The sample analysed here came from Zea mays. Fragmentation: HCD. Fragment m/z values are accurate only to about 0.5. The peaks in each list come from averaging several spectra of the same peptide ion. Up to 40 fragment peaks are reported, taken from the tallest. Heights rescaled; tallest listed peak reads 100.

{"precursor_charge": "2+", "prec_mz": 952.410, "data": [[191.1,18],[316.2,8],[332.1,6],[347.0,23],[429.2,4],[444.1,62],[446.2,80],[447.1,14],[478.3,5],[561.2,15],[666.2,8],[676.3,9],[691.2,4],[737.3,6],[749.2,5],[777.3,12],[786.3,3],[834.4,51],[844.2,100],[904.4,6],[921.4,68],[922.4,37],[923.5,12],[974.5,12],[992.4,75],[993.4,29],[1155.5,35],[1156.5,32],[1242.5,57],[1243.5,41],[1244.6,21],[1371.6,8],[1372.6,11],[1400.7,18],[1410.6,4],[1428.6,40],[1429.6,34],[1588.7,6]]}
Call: FAPC[+57.0215]GESYASGSEDGTIR (99%)
Modifications: carbamidomethylation on C4 | Cleavages seen: 11 of 17 | Residues whose order the peaks leave open: F1-P3, S12-E13, G15-R18
Peak annotations:
a2 191.1
b3 316.2
y4-NH3 429.2
y4 446.2
y4 isotope 447.1
y5 561.2
b7 749.2
y7 777.3
y8 834.4
y9-NH3 904.4
y9 921.4
y9 isotope 922.4
y10-H2O 974.5
y10 992.4
y10 isotope 993.4
y11 1155.5
y11 isotope 1156.5
y12 1242.5
y12 isotope 1243.5
y13 1371.6
y14-H2O 1410.6
y14 1428.6
y14 isotope 1429.6